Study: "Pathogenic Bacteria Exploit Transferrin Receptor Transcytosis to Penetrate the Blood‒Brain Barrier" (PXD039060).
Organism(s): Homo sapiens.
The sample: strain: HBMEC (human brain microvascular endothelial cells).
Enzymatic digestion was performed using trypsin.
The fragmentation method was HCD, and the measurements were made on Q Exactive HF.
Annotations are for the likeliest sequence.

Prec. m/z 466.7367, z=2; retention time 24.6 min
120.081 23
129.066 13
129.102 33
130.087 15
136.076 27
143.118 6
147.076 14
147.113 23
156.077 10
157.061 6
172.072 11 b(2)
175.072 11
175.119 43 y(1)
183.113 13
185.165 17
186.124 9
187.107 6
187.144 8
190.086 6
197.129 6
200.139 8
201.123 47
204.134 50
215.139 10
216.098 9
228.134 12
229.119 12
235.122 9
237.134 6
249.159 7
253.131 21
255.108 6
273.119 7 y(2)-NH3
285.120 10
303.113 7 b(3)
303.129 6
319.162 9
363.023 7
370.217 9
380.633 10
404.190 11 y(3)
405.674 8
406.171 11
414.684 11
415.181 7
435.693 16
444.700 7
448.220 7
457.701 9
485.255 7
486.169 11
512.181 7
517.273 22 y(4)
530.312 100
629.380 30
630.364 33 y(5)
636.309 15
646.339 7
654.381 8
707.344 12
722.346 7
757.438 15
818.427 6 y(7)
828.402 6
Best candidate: NGMLLNDR (prob. 0.90)
Modified residues: none
Formula: C37H65N13O13S
Theoretical neutral mass: 931.4546 Da
Matched intensity: 15%
Bond coverage: 6 of 7
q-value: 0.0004
Measured neutral mass: 931.459 Da
Order not fixed by the main ion series: N6-D7